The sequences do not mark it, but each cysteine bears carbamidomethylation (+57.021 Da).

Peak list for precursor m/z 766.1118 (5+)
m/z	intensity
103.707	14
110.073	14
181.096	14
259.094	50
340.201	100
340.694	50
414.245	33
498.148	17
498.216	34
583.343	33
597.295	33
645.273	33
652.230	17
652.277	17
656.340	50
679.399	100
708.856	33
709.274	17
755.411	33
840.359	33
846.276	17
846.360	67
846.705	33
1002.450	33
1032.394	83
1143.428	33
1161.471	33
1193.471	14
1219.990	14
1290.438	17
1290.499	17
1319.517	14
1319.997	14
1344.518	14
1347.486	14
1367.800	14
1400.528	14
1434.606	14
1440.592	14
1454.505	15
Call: KEEEEEEEEEPETHEDHEEDEHDEEPPAAPAR, probability 60%
Labelled peaks: 110.07 (imm H) | 259.09 (int. EE) | 340.20 (y(7) 2+) | 414.25 (y(4)) | 498.22 (b(4)-H2O) | 645.27 (b(5)) | 679.40 (y(7)) | 709.27 (int. PETHED) | 846.36 (y(15) 2+) | 1032.39 (b(8)) | 1143.43 (b(9)-H2O) | 1290.50 (b(10))

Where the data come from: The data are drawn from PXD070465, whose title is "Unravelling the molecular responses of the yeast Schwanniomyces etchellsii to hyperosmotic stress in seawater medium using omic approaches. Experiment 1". Sample details: organism: Schwanniomyces etchellsii; strain: CECT 11406; material: yeast cells. Peptides were generated by digestion with trypsin. The spectra were recorded on TripleTOF 6600+.